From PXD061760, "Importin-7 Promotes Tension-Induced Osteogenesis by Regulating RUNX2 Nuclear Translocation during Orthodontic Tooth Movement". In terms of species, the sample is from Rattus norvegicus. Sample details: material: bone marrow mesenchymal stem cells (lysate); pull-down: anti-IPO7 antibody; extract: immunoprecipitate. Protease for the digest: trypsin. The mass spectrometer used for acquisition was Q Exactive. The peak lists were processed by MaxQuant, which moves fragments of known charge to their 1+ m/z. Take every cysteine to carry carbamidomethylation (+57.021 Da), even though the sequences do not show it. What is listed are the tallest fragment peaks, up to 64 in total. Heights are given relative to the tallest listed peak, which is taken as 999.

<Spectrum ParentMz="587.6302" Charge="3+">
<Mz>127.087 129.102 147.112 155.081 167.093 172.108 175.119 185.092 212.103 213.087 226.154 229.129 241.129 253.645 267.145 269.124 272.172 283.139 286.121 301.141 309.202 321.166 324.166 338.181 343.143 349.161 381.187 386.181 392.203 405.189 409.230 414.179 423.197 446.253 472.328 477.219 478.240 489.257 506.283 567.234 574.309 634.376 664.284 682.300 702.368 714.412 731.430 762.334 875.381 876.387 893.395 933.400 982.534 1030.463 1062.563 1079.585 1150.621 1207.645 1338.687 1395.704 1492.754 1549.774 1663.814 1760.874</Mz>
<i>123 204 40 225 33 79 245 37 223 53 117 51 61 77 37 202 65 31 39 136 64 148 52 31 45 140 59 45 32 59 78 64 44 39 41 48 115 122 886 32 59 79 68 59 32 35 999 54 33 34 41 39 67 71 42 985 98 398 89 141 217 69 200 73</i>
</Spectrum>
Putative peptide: PGGGPGMGAPGGHPKPPHR
Probability: 0.99
Competing matches: none
Modifications: none
Calculated mass: 1759.8689 Da
Precursor mass error: -0.1 ppm
Bonds covered: 16 of 18
Protein: Splicing factor proline and glutamine rich (Sfpq, A0ABZ3NND6)
Organism: Rattus norvegicus
Order taken from the database: P17-H18
Annotated peaks: a2+ at 127.09; b2+ at 155.08; y1+ at 175.12; b3+ at 212.10; PK internal at 226.15; a4+ at 241.13; y4++ at 253.65; b4+ at 269.12; GAPG internal at 283.14; PGM internal at 286.12; GPGM internal at 343.14; PGGH internal at 349.16; y3-NH3+ at 392.20; b6-H2O+ at 405.19; y3+ at 409.23; PGMGA internal at 414.18; b6+ at 423.20; y4-NH3+ at 489.26; y4+ at 506.28; PGGHPK internal at 574.31; y5+ at 634.38; b9-H2O+ at 664.28; b9+ at 682.30; y6-NH3+ at 714.41; y6+ at 731.43; b12-H2O+ at 875.38; b12-H2O+ 13C at 876.39; b12+ at 893.40; y9+ at 982.53; b13+ at 1030.46; y10-NH3+ at 1062.56; y10+ at 1079.59; y11+ at 1150.62; y12+ at 1207.65; y13+ at 1338.69; y14+ at 1395.70; y15+ at 1492.75; y16+ at 1549.77; y18+ at 1663.81; parent+ at 1760.87